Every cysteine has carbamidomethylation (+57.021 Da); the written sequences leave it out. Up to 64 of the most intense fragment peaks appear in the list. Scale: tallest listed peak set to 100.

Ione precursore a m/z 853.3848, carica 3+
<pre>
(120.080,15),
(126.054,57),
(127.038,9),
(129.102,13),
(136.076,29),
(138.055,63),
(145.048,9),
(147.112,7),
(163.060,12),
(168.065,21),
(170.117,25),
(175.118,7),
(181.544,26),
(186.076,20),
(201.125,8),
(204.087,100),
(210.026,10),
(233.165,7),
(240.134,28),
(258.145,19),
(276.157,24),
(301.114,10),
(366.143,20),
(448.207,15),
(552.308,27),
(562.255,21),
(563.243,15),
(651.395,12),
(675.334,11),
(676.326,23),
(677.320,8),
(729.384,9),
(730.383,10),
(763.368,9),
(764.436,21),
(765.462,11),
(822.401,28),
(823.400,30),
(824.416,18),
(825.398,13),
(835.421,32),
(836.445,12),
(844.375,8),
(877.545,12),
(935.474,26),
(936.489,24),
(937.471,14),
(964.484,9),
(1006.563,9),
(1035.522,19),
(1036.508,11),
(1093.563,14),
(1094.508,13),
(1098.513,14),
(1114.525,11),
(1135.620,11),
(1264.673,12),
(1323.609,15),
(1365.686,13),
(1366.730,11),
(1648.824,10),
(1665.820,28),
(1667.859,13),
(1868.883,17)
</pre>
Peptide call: DN[Glycan:HexNAc2Hex3]ATEEEILVYLEK (confidence 90%)
Mods: an N-glycan of composition HexNAc2Hex3 on N2
Molecular formula: C107H172N18O53
Precursor mass error: +0.3 ppm
Bonds covered: 8 of 13
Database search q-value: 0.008
Taxon: Homo sapiens
Order taken from the database: D1-A3, I8-V10, Y11-L12
Labelled peaks:
* 129.102 = y1-H2O
* 136.076 = immonium Y
* 138.055 = ox HexNAc fragment
* 147.112 = y1
* 168.065 = ox HexNAc-2H2O
* 186.076 = ox HexNAc-H2O
* 204.087 = ox HexNAc
* 258.145 = y2-H2O
* 276.157 = y2
* 301.114 = b3
* 366.143 = ox HexHexNAc
* 552.308 = y4
* 877.545 = y7
* 1006.563 = y8
* 1036.508 = Y2^2+
* 1114.525 = b10
* 1135.620 = y9
* 1264.673 = y10
* 1665.820 = Y0
* 1868.883 = Y1

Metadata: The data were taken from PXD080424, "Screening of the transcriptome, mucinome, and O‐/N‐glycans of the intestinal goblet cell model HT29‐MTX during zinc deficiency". Organism of origin: Homo sapiens. Digestion of the proteins employed trypsin. Setup: Orbitrap Eclipse, HCD.